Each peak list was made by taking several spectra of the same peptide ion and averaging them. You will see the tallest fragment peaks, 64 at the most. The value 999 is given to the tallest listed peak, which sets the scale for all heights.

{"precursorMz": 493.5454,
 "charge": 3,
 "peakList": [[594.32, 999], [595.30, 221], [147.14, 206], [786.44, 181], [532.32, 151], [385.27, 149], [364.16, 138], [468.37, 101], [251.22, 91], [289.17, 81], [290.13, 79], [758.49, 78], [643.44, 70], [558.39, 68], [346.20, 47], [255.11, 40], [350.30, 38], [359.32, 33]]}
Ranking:
#1 DEHIFGSVGDDC(+57.02)K (prob. 90%)
Chemical formula: C61H91N17O24S | Explained intensity: 67% | Backbone bonds with an ion: 4 of 12 | Order not shown by the fragments: D1-G6, G9-C12
What each peak is:
147.14	y1
289.17	y2-H2O
350.30	b6^2+
364.16	b3-H2O
594.32	y5
595.30	y5 iso1
786.44	b7

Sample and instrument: The sample analysed here came from Zea mays. Fragmentation: HCD. The fragment scans are low resolution (about ±0.5 m/z).